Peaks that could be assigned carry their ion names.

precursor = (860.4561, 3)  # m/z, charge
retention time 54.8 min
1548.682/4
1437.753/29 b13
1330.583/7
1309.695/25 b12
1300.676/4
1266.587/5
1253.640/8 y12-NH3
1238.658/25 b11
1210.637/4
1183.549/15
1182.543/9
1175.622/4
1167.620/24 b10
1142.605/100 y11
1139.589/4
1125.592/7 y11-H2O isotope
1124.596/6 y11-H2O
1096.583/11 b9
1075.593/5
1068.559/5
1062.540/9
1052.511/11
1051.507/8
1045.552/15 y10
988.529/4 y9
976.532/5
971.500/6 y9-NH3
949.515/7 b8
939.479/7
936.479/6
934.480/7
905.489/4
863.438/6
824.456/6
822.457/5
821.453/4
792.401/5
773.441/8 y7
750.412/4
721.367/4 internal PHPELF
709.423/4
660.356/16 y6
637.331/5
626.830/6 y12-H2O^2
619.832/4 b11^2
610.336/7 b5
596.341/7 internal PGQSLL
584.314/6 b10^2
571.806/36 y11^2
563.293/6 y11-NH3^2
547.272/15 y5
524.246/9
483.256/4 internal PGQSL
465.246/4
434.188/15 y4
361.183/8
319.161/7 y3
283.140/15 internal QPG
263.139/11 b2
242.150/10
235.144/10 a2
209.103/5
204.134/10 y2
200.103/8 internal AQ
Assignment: VYLPHPELFAAAQPGQSLLIDDGK
Assignment confidence: high
Modified residues: none
Theoretical neutral mass: 2578.3431 Da
Intensity explained: 70%
Backbone bonds with an ion: 16 of 23
Residues whose order the peaks leave open: V1-Y2, L3-H5, P6-L8, Q16-S17, G23-K24
Looks chimeric with: AVAFM(ox)MDDALLYGER/2 at m/z 859.40, with b3 242.150, y3 361.183, y4 524.246, y5 637.331, y6 750.412, y7 821.453, y8 936.479, y9 1051.507, y10 1182.543

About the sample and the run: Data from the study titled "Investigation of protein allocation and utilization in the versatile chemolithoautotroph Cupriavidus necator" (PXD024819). The sample derives from Cupriavidus necator H16. The sample: strain: H16 (DSM 428); genome: GCA_000009285.2; material: whole cells; setting: chemostat steady state; medium: minimal medium, ammonium limitation (fructose carbon source); dilution rate: 0.20 per hour. Protease used: trypsin. Acquisition details: instrument Q Exactive HF, fragmentation HCD.